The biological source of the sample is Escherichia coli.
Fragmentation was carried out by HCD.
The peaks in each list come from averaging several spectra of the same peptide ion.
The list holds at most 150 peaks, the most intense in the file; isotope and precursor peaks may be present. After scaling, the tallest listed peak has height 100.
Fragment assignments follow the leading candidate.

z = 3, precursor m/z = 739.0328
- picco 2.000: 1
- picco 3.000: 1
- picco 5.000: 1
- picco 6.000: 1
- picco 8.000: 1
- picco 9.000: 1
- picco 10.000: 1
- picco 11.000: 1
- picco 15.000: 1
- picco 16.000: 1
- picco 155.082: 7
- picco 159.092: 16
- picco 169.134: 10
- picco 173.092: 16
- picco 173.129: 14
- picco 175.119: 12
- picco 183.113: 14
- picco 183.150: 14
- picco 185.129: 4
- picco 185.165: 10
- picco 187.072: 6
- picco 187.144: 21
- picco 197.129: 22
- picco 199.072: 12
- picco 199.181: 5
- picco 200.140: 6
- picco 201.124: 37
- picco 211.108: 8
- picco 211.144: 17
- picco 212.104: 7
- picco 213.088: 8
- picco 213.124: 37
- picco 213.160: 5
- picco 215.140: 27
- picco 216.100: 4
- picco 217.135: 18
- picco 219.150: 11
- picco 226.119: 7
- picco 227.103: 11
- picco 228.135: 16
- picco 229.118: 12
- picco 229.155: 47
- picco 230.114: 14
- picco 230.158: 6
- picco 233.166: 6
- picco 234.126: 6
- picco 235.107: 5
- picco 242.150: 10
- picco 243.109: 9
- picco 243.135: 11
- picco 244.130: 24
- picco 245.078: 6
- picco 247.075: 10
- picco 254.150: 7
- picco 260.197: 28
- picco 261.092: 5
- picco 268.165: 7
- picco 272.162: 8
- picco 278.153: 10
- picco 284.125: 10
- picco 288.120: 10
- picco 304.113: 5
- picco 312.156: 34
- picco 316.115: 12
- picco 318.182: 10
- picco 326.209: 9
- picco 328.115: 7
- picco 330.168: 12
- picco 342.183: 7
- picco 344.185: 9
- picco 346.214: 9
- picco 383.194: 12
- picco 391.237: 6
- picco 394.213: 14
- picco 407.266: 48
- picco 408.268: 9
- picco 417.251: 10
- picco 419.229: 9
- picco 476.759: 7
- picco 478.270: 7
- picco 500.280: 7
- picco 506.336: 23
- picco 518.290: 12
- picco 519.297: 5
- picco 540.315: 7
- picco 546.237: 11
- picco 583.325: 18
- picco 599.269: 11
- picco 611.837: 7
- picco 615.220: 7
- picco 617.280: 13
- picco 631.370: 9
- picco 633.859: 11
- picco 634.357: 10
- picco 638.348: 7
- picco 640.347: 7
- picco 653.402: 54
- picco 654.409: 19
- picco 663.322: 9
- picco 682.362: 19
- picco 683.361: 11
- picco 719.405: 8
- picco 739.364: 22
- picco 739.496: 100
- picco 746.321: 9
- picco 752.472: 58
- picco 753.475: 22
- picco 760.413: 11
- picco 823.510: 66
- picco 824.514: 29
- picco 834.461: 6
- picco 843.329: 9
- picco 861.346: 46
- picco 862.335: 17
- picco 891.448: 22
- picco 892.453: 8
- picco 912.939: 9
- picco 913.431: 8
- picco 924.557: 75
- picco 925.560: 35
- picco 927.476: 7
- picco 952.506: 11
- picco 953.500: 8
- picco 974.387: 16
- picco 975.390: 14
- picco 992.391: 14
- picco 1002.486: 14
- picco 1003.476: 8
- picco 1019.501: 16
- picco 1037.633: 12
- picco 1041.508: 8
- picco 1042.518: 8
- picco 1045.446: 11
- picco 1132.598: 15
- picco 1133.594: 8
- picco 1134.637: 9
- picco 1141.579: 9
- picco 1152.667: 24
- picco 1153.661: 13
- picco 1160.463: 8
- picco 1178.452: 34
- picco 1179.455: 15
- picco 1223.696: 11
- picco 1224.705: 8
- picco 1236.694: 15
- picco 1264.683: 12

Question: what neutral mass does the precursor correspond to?
By the relation M = (m/z − 1.00728) × 3, M is 2214.077 Da.

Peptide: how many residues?
Length: 20 residues.

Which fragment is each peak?
| m/z | ion |
|---|---|
| 155.08 | internal TA-H2O |
| 173.09 | internal TA |
| 173.13 | a2 |
| 183.11 | b2-H2O |
| 187.07 | internal AD |
| 187.14 | internal LT-CO |
| 197.13 | internal LT-H2O |
| 201.12 | b2 |
| 215.14 | internal LT |
| 229.12 | internal DL |
| 245.08 | internal ED |
| 247.08 | internal DM |
| 254.15 | internal TAV-H2O |
| 260.20 | y2 |
| 272.16 | internal TAV |
| 288.12 | internal SEA |
| 304.11 | internal SES |
| 312.16 | b3-H2O |
| 316.12 | internal AED |
| 318.18 | internal AVF |
| 330.17 | b3 |
| 346.21 | internal VFV |
| 394.21 | internal FVF |
| 407.27 | y3 |
| 408.27 | y3 isotope |
| 417.25 | internal AVFV |
| 419.23 | internal TAVF |
| 506.34 | y4 |
| 546.24 | b5 |
| 599.27 | b6-H2O |
| 617.28 | b6 |
| 653.40 | y5 |
| 654.41 | y5 isotope |
| 746.32 | b7 |
| 752.47 | y6 |
| 753.48 | y6 isotope |
| 823.51 | y7 |
| 824.51 | y7 isotope |
| 843.33 | b8-H2O |
| 861.35 | b8 |
| 862.34 | b8 isotope |
| 891.45 | y16-NH3^2+ |
| 924.56 | y8 |
| 925.56 | y8 isotope |
| 974.39 | b9-H2O |
| 975.39 | b9-H2O isotope |
| 992.39 | b9 |
| 1037.63 | y9 |
| 1152.67 | y10 |
| 1153.66 | y10 isotope |
| 1178.45 | b11 |
| 1179.46 | b11 isotope |
| 1223.70 | y11 |
| 1224.71 | y11 isotope |

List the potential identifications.
LSESEAEDMADLTAVFVFLK - 99%

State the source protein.
Uncharacterized protein YacC (yacC, P0AA95), residues 23 to 42.

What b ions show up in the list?
b2, b3, b5, b6, b7, b8, b9 and b11.

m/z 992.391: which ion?
Ion b9 is the peak at m/z 992.391: the first 9 residues (LSESEAEDM), charge 1+.

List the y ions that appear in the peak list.
y2, y3, y4, y5, y6, y7, y8, y9, y10 and y11.